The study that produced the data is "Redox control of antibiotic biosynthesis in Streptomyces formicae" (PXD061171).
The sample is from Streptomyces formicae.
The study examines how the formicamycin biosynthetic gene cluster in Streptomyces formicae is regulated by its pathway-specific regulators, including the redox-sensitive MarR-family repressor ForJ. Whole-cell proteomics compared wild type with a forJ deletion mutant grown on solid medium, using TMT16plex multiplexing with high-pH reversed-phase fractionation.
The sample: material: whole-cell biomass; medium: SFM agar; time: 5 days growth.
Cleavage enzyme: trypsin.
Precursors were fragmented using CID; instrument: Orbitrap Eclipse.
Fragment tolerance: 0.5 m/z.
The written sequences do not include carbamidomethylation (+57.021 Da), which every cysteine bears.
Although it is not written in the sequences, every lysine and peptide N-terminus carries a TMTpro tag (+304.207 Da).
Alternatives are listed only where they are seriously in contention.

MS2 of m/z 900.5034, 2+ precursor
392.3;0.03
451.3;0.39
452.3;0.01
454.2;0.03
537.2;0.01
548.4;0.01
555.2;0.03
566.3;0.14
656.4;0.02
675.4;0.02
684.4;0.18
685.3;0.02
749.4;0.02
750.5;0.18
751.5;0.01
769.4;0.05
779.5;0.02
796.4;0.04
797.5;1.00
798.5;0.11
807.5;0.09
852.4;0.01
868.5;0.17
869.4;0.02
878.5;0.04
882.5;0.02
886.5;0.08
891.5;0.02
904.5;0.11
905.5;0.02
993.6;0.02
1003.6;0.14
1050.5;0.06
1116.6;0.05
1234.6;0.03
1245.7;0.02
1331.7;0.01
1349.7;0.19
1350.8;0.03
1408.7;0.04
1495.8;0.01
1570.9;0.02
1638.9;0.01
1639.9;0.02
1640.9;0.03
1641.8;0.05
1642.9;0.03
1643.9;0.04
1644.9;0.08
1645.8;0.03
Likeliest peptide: SYEIVPGPSN[+0.9840]K - near certain
Modifications: deamidation on N10
Formula: C69[13C]14H132N14[15N]4O25
Error: -2.2 ppm
Intensity explained: 85%
Cleavages seen: 9 of 10
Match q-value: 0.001
Stretches of unproven order: P8-S9
What each peak is: 392.3 = b1, 451.3 = y1, 452.3 = y1 13C, 537.2 = b2-H2O, 548.4 = y2-H2O, 555.2 = b2, 566.3 = y2, 684.4 = b3, 685.3 = b3 13C, 750.5 = y4, 751.5 = y4 13C, 769.4 = a4, 797.5 = b4, 798.5 = b4 13C, 807.5 = y5, 868.5 = a5, 878.5 = b5-H2O, 886.5 = y6-H2O, 904.5 = y6, 905.5 = y6 13C, 993.6 = b6, 1003.6 = y7, 1050.5 = b7, 1116.6 = y8, 1234.6 = b9, 1331.7 = b10-H2O, 1349.7 = b10, 1350.8 = b10 13C, 1408.7 = y10